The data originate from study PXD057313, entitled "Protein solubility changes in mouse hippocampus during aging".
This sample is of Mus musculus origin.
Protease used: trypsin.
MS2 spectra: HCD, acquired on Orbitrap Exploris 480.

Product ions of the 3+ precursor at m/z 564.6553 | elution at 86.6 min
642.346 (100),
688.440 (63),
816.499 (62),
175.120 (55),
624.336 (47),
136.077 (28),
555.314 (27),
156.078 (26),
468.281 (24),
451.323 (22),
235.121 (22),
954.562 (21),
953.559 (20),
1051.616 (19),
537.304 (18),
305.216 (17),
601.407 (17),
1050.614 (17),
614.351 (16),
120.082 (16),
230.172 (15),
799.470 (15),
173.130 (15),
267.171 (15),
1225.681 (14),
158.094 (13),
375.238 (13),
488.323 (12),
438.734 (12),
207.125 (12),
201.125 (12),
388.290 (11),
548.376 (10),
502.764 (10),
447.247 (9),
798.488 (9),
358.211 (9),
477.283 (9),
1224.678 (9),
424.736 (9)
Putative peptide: [TMTpro]-YSSPHQSLLSIR, probability 0.99
Formula: C69[13C]7H123N19[15N]2O22
Monoisotopic mass: 1690.9327 Da
Explained intensity: 83%
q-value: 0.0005
Source protein: Sodium channel protein type 1 subunit alpha (Scn1a, A2APX8)
Protein positions: 549-560
Measured neutral mass: 1690.944 Da
Residues whose order the peaks leave open: S10-I11
What each peak is: 136.077 [imm Y]; 158.094 [y1-NH3]; 173.130 [SL-CO internal]; 175.120 [y1]; 201.125 [SL internal]; 207.125 [PH-CO internal]; 235.121 [PH internal]; 305.216 [whole tag]; 358.211 [y3-NH3]; 375.238 [y3]; 438.734 [b5 2+]; 468.281 [b1]; 477.283 [y8 2+]; 488.323 [y4]; 502.764 [b6 2+]; 537.304 [b2-H2O]; 555.314 [b2]; 601.407 [y5]; 614.351 [a3]; 624.336 [b3-H2O]; 642.346 [b3]; 688.440 [y6]; 798.488 [y7-H2O]; 799.470 [y7-NH3]; 816.499 [y7]; 953.559 [y8]; 954.562 [y8 13C]; 1050.614 [y9]; 1051.616 [y9 13C]; 1224.678 [y11]